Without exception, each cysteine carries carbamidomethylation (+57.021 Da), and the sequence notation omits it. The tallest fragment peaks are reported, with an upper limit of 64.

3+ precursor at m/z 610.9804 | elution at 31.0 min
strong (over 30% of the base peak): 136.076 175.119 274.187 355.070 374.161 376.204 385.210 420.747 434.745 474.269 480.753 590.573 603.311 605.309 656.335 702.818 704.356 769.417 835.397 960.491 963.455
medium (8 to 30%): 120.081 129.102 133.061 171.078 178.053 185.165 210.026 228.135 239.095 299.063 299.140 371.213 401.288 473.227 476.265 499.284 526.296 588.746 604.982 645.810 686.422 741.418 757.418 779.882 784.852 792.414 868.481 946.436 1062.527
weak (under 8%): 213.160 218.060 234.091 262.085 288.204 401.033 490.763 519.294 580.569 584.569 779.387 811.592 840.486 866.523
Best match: GCRPGKIVQMTEAEVR (firm)
Mods: only the fixed ones; Chemical formula: C75H131N25O24S2; Calculated monoisotopic mass: 1829.9240 Da; Share of listed intensity explained: 52%; Bond coverage: 11 of 15; Protein's organism: Homo sapiens; Neutral mass: 1829.919 Da; Residues whose order the peaks leave open: G1-C2, P4-K6, A13-E14
Assignments:
- 175.119: y1
- 185.165: internal-IV-CO
- 213.160: internal-IV
- 218.060: b2
- 228.135: internal-VQ
- 274.187: y2
- 374.161: b3
- 376.204: b7-H2O(2+)
- 385.210: b7(2+)
- 434.745: b8(2+)
- 473.227: y8-H2O(2+)
- 474.269: y4
- 603.311: y5
- 604.982: parent-H2O(3+)
- 605.309: parent-NH3(3+)
- 656.335: b6
- 704.356: y6
- 741.418: a7
- 769.417: b7
- 779.387: b14(2+)
- 779.882: b14(2+)+i
- 835.397: y7
- 840.486: a8
- 868.481: b8
- 946.436: y8-NH3
- 963.455: y8
- 1062.527: y9

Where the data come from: Source organism: Homo sapiens. Recorded for this sample: strain: HEK293T; medium: DMEM with 10% fetal calf serum and 2 mM glutamine; method: Q Exactive, HCD, label-free. The digestion used trypsin. Precursor fragmentation: HCD.